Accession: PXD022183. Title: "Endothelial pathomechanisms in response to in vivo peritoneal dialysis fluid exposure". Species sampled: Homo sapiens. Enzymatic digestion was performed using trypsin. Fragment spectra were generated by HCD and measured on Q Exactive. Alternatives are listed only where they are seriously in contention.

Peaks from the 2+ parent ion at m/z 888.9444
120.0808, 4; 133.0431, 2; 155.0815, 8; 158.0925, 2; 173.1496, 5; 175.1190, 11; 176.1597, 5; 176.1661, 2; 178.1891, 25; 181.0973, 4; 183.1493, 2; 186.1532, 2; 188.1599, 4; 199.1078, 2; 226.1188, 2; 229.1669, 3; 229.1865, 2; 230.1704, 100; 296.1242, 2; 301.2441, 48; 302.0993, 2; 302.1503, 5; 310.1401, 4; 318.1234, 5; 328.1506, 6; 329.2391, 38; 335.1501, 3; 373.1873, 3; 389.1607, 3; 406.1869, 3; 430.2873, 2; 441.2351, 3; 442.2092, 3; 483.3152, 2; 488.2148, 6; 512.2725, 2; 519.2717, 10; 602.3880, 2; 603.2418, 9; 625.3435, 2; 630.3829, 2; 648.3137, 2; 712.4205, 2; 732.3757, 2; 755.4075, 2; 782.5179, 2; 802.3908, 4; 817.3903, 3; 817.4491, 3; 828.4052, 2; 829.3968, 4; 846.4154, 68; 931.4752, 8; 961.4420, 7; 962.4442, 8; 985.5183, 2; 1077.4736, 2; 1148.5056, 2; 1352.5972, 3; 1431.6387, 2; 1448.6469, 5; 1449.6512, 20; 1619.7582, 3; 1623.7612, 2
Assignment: (tmt)-VPGFADDPTELAC(cam)R
Confidence: almost certain
Alternative assignments: n/a
Chemical formula: C74[13C]4H122N19[15N]O25S
Theoretical neutral mass: 1775.8715 Da
Share of listed intensity explained: 77%
Bonds covered: 10 of 13
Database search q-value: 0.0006
Protein: Prostaglandin F2 receptor negative regulator (PTGFRN, Q9P2B2)
Observed mass: 1775.874 Da
Ions assigned: {"whole tag": 230.17, "y7": 846.42, "a1": 301.24, "b1": 329.24, "y1": 175.12, "y4": 519.27, "internal PGFADD": 603.24, "internal PG": 155.08, "y8 isotope": 962.44, "b7": 931.48, "y8": 961.44, "internal PTE": 328.15, "internal PGFAD": 488.21, "y2-NH3": 318.12, "internal PGF": 302.15, "y13": 1448.65, "internal PTE-H2O": 310.14, "imm. F": 120.08, "internal PT-H2O": 181.10, "y3": 406.19, "y3-NH3": 389.16, "internal PGFA": 373.19, "internal PTEL": 441.24, "y2": 335.15, "internal PT": 199.11, "internal PTELA": 512.27, "b4": 630.38, "y1-NH3": 158.09, "y7-H2O": 828.41, "a4": 602.39, "b3": 483.32, "y5": 648.31, "internal ADD": 302.10, "imm. C(cam)": 133.04}